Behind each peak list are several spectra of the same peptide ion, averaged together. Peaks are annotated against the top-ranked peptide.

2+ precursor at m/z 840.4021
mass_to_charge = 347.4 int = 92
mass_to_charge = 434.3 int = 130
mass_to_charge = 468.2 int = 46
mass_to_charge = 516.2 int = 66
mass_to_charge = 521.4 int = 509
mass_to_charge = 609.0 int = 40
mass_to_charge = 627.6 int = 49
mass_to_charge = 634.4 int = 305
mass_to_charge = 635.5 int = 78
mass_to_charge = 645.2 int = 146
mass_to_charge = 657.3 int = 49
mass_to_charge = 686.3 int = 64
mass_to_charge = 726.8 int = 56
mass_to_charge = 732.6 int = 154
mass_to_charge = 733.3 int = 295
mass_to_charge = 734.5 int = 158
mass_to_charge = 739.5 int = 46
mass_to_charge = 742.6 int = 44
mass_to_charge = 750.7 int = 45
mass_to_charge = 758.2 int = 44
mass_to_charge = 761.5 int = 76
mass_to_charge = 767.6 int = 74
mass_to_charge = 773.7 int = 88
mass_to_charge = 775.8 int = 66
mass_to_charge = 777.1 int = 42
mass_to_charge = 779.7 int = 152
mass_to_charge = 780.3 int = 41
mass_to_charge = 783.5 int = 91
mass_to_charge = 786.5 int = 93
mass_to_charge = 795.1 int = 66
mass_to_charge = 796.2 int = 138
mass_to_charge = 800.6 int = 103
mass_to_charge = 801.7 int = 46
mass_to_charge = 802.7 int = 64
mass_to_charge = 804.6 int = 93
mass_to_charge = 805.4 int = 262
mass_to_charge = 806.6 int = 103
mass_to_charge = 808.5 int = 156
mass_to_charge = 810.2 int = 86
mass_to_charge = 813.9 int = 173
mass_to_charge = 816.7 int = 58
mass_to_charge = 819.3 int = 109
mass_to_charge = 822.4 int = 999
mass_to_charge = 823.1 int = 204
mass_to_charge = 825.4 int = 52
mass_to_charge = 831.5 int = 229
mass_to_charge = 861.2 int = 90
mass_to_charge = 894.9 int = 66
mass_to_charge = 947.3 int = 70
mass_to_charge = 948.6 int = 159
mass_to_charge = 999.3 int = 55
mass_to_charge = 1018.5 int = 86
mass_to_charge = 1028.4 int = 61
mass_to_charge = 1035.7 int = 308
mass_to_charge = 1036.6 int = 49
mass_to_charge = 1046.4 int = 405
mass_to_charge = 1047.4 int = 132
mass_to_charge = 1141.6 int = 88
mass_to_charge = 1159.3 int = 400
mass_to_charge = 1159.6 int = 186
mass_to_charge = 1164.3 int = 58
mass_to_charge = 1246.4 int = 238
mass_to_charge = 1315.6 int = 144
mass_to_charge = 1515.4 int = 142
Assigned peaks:
  347.4 y3
  434.3 y4
  521.4 y5
  634.4 y6
  733.3 y7
  948.6 y9
  1035.7 y10
  516.2 b5
  645.2 b6
  819.3 b8
  947.3 b9
  1046.4 b10
  1159.3 b11
  1246.4 b12
  1028.4 b10-H2O
  1141.6 b11-H2O
  1315.6 b13-H2O
  1018.5 y10-NH3 or a10
  831.5 prec-H2O^2
  635.5 y6 iso1
  1036.6 y10 iso1
  1047.4 b10 iso1
Peptide: Q[-17.0265]TSTDESSQVLSSSIK, 99%
Formula: C68H114N18O31; Calculated mass: 1678.7897 Da; Bonds covered: 9 of 15; From protein: Vacuolar protein sorting-associated protein 53 (vps53, P87129); Location: 393-408; Organism: Schizosaccharomyces pombe

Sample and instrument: The sample is from Schizosaccharomyces pombe. The technique used to fragment the peptides was CID. Fragment m/z values are accurate only to about 0.5.